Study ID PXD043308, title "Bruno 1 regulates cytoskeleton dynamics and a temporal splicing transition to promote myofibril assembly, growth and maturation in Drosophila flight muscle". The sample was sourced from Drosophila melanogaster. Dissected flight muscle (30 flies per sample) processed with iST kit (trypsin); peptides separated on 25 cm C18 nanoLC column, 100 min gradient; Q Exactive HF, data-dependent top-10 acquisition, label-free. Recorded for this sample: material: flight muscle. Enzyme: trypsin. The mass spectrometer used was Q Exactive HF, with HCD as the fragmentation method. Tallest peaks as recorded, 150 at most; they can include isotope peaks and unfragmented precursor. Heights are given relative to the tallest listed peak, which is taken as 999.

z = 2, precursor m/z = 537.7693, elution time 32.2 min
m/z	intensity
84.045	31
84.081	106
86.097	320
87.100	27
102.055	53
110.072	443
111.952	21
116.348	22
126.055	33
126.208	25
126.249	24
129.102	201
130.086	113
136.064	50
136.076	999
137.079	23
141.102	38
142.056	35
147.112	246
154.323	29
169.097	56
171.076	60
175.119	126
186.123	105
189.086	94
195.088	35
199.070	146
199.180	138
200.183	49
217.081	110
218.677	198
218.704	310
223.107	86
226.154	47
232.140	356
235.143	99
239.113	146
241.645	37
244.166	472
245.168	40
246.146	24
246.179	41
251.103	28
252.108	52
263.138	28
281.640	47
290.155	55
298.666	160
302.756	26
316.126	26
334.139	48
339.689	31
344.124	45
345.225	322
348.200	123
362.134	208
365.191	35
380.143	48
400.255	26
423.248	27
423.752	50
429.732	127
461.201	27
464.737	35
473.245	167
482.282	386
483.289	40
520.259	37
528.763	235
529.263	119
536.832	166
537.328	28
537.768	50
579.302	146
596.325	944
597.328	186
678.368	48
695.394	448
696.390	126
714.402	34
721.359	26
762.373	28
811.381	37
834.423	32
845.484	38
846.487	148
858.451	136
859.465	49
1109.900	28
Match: ESYVNHLGR
Confidence: high
Modifications: none; Molecular formula: C46H71N15O15; Monoisotopic mass: 1073.5254 Da; Backbone bonds with an ion: 8 of 8; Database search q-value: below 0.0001; Protein's organism: Drosophila melanogaster; Order not shown by the fragments: none
Matched peaks:
m/z 175.12: y1
m/z 232.14: y2
m/z 345.23: y3
m/z 482.28: y4
m/z 241.65: y4++
m/z 596.33: y5
m/z 298.67: y5++
m/z 695.39: y6
m/z 348.20: y6++
m/z 858.45: y7
m/z 429.73: y7++
m/z 473.25: y8++
m/z 217.08: b2
m/z 380.14: b3
m/z 579.30: y5-NH3
m/z 290.16: y5-NH3++
m/z 678.37: y6-NH3
m/z 339.69: y6-NH3++
m/z 464.74: y8-NH3++
m/z 199.07: b2-H2O
m/z 362.13: b3-H2O
m/z 461.20: b4-H2O
m/z 102.06: a1
m/z 189.09: a2
m/z 528.76: precursor-H2O++
m/z 537.77: precursor++
m/z 223.11: SY-CO internal
m/z 235.14: YV-CO internal
m/z 251.10: SY internal
m/z 252.11: NH internal
m/z 263.14: YV internal
m/z 365.19: NHL internal
m/z 84.05: imm. E-H2O
m/z 86.10: imm. L/I
m/z 110.07: imm. H
m/z 136.08: imm. Y
m/z 87.10: imm. L/I isotope
m/z 137.08: imm. Y isotope
m/z 483.29: y4 isotope
m/z 529.26: precursor-H2O++ isotope
m/z 597.33: y5 isotope